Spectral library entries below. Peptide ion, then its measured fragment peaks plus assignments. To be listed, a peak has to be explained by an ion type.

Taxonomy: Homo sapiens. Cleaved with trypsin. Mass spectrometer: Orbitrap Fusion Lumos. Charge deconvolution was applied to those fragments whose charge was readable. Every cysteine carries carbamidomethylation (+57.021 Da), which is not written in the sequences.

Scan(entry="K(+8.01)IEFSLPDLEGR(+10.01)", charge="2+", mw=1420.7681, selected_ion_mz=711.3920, mz=[120.081, 696.357, 726.429, 896.477, 1043.541, 1172.586, 1180.640, 1285.672, 1421.777], intensity=[4, 7, 2, 3, 4, 9, 1, 3, 100], label=["imm. F", "y6", "b6", "y8", "y9", "y10", "b10", "y11", "p"])
Estimated probability: 99%

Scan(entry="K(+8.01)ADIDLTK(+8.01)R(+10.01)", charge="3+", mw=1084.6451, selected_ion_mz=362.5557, mz=[185.127, 211.646, 268.187, 321.236, 382.243, 415.180, 422.284, 436.265, 439.756, 442.264, 466.271, 535.368, 551.292, 650.396, 763.480, 878.507, 949.545], intensity=[35, 7, 34, 40, 23, 9, 89, 9, 26, 12, 5, 48, 21, 100, 18, 6, 37], label=["y1", "y3^2", "y4^2", "y2", "y6^2", "internal ADID", "y3", "b4", "y7^2", "b8-H2O^2", "y8-H2O^2", "y4", "b5", "y5", "y6", "y7", "y8"])
Estimated probability: 99%